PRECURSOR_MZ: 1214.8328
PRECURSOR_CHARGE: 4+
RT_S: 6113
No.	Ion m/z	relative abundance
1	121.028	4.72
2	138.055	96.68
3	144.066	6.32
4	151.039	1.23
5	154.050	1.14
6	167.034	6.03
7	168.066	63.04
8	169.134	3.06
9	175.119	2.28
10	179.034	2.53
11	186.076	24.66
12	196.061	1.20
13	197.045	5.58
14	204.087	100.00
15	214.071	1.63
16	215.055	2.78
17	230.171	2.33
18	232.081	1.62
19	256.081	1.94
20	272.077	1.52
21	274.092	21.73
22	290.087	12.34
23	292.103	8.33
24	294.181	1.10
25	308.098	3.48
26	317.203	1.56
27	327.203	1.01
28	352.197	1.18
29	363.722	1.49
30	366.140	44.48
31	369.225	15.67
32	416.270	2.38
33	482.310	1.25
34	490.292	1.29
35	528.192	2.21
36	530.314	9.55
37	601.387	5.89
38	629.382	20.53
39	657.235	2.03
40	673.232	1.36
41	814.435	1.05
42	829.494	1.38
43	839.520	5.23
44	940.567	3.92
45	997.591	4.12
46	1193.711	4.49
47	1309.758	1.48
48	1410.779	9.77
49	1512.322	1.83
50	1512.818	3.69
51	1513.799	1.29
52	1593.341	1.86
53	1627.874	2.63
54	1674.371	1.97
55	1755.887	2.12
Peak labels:
138.055 → HexNAc fragment oxonium
144.066 → HexNAc fragment oxonium
168.066 → HexNAc-2H2O oxonium
175.119 → y1
186.076 → HexNAc-H2O oxonium
204.087 → HexNAc oxonium
230.171 → cleaved tag
294.181 → PVP internal
317.203 → b1
352.197 → y3-NH3
366.140 → HexHexNAc oxonium
369.225 → y3
416.270 → b2
482.310 → y4
528.192 → Hex2HexNAc oxonium
530.314 → b3
601.387 → a4
629.382 → b4
829.494 → y7
839.520 → b6
940.567 → b7
997.591 → b8
1193.711 → b10
1410.779 → Y1²⁺
1512.322 → Y2²⁺
1512.818 → Y2²⁺+i
1674.371 → Y4²⁺
Plausible peptides: {"[+229.1629]-SVNVPITGPVPTSPNVTVFIPPR with an N-glycan of about 2239 Da, composition not settled": 0.90}

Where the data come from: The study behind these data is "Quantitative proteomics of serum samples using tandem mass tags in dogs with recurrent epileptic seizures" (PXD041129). The sample originates from Canis lupus. Experimental condition: material: serum. The protease here was trypsin. Source instrument: Q Exactive.